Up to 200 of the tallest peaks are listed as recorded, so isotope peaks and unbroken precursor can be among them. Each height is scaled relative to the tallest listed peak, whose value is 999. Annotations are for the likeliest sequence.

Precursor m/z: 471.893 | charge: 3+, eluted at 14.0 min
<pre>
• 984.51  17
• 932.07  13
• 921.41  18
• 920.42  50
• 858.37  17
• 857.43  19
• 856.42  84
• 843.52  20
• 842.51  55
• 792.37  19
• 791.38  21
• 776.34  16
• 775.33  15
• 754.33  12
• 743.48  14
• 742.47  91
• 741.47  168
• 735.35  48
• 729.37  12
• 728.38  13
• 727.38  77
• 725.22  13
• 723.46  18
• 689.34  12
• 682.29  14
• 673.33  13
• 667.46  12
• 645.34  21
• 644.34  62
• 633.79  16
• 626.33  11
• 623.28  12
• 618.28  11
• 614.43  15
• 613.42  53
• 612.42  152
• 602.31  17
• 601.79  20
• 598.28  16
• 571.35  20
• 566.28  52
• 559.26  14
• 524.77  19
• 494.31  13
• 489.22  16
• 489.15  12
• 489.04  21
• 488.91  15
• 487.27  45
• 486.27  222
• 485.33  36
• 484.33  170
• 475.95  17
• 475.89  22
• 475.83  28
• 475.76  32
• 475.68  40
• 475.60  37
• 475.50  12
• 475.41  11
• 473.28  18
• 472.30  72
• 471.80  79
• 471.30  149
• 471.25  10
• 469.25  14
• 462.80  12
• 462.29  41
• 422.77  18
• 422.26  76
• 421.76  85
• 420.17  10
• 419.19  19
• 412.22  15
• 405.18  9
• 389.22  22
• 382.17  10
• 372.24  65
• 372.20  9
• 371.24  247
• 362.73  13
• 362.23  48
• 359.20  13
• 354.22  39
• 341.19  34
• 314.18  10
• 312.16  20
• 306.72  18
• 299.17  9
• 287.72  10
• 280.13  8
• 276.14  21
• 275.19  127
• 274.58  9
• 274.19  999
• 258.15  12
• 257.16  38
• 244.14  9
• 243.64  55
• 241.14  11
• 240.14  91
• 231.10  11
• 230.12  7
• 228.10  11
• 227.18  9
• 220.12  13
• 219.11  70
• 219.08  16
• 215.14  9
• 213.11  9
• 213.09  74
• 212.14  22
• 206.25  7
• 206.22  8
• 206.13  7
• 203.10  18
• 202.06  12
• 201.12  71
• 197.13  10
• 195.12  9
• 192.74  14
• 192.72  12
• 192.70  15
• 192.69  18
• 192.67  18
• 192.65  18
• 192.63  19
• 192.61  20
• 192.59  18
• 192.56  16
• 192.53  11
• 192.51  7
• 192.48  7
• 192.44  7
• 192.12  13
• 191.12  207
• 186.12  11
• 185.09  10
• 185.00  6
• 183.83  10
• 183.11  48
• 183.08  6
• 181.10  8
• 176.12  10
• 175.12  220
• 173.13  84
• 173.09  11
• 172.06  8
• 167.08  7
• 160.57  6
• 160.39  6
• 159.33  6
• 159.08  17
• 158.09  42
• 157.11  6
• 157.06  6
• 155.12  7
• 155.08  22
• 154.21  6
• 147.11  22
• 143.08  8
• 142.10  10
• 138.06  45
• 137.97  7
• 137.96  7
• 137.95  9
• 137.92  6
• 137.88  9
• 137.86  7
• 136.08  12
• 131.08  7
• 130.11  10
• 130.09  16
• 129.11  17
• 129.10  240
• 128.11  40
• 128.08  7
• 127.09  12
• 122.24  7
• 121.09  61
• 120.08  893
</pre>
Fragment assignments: {"175.12": "y1", "274.19": "y2", "389.22": "y3", "486.27": "y4", "243.64": "y4(2+)", "644.34": "y6", "791.38": "y7", "920.42": "y8", "524.77": "y9(2+)", "598.28": "y10(2+)", "633.79": "y11(2+)", "219.11": "b2", "157.11": "y1-H2O", "158.09": "y1-NH3", "257.16": "y2-NH3", "469.25": "y4-NH3", "626.33": "y6-H2O", "727.38": "y7-CH4SO", "856.42": "y8-CH4SO", "984.51": "y9-CH4SO", "566.28": "y10-CH4SO(2+)", "191.12": "a2", "131.08": "internal GT-CO", "159.08": "internal GT", "185.09": "internal PD-CO", "213.09": "internal PD", "219.08": "internal AM(+15.99)", "240.14": "internal KE-H2O", "258.15": "internal KE", "276.14": "internal M(+15.99)K", "312.16": "internal PDV", "405.18": "internal M(+15.99)KE", "120.08": "imm. F", "121.09": "imm. F M+1", "176.12": "y1 M+1", "192.12": "a2 M+1", "220.12": "b2 M+1", "241.14": "internal KE-H2O M+1", "244.14": "y4(2+) M+1", "275.19": "y2 M+1", "487.27": "y4 M+1", "645.34": "y6 M+1", "728.38": "y7-CH4SO M+1", "857.43": "y8-CH4SO M+1", "921.41": "y8 M+1"}
Peptide candidates:
1. FAM(+15.99)KEM(+15.99)GTPDVR	99%
Explained intensity: 51%
Bond coverage: 10 of 11
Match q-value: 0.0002
Measured neutral mass: 1412.657 Da
Stretches of unproven order: G7-T8
Probable second peptide in the scan: VTEKIPVR (2+), giving b2 201.12, y3 371.24, y4 484.33, b5 571.35, y5 612.42, y6 741.47, y7 842.51

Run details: Sampled organism(s): Homo sapiens. Sample conditions: strain: HEK293T; material: cells; genotype: stable expression of C-terminal SFB-tagged SLX4IP; treatment: mitomycin C; dose: 100 ng/ml; time: 24 h; extract: tandem affinity purification (streptavidin and S-protein beads). For digestion, trypsin was used. Fragmentation by HCD; spectra measured on Q Exactive.